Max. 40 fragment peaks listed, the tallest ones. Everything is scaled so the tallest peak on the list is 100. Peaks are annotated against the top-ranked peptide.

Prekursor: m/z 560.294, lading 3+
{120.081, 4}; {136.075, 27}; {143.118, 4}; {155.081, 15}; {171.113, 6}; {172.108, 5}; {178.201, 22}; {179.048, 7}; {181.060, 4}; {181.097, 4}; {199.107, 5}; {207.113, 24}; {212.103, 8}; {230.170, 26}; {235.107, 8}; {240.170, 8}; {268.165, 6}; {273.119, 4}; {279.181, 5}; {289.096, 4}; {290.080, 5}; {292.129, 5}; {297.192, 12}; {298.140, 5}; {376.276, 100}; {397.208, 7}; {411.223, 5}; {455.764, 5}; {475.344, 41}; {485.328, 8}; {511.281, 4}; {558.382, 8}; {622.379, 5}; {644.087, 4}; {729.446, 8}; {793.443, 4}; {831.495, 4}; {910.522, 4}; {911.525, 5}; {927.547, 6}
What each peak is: y1 376.276, y2 475.344, y3 622.379, y5 793.443, b2 235.107, b3 292.129, y3-CH4SO 558.382, y5-CH4SO 729.446, y7-CH4SO 927.547, a2 207.113, GI-CO internal 143.118, GP internal 155.081, GI internal 171.113, PT-H2O internal 181.097, PT internal 199.107, GPG internal 212.103, PGI internal 268.165, TGN internal 273.119, PGIE internal 397.208, Imm-Y 136.075, cleaved tag 230.170
ID: AYGPGIEPTGNM[+15.9949]VK[+229.1629] - 80%; other - 20%
Neutral mass: 1677.860 Da

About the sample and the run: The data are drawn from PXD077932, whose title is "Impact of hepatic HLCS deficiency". Organism: Mus musculus. Sample details: run type: fraction series; material: liver; genotype: Hlcs floxed; time: 24 h fasted; tmt mix: eGFP-injected control and iCre-injected Hlcs liver knockout; fraction: 24. Peptides were generated by digestion with trypsin. The instrument was Orbitrap Fusion Lumos, and the fragmentation method was HCD.